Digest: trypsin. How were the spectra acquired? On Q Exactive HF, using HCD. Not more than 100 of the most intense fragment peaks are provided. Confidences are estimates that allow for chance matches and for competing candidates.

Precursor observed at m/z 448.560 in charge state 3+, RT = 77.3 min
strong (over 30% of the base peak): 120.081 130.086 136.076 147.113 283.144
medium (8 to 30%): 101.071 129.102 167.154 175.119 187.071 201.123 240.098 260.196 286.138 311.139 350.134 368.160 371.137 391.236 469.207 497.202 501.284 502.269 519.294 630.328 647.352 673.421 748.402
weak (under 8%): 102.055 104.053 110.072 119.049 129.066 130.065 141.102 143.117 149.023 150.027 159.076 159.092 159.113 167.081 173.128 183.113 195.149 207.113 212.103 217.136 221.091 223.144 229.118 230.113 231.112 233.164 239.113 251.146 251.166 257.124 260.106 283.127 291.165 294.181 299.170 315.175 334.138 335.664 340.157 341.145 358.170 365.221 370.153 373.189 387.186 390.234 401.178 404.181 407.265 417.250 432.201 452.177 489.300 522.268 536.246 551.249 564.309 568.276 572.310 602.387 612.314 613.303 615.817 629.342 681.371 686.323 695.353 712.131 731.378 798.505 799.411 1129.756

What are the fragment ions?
{"101.071": "imm(Q)", "102.055": "imm(E)", "104.053": "imm(M)", "120.081": "imm(F)", "129.102": "y1-18", "130.086": "y1-17", "136.076": "imm(Y)", "147.113": "y1", "159.076": "int(GE-28)", "173.128": "int(VT-28)", "183.113": "int(VT-18)", "187.071": "int(GE)", "201.123": "int(VT)", "212.103": "int(TQ-18)", "221.091": "int(YG)", "229.118": "int(EV)", "230.113": "int(TQ)", "257.124": "int(QQ)", "260.106": "int(QM)", "260.196": "y2", "283.144": "a2", "286.138": "int(GEV)", "311.139": "b2", "350.134": "int(YGE)", "358.170": "int(TQQ)", "368.160": "b3", "373.189": "int(QML)", "387.186": "int(GEVT)", "391.236": "y3", "469.207": "a4", "497.202": "b4", "501.284": "y4-18", "502.269": "y4-17", "519.294": "y4", "630.328": "y5-17", "647.352": "y5", "731.378": "y6-17", "748.402": "y6"}

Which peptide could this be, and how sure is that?
FYGEVTQQMLK (99%)

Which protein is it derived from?
Phosphoribulokinase, chloroplastic (At1g32060, P25697, Arabidopsis thaliana), residues 343 to 353.

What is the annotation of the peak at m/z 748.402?
m/z 748.402 is due to y6, that is, the last 6 residues (TQQMLK), charge 1+.

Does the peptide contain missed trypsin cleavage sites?
None present.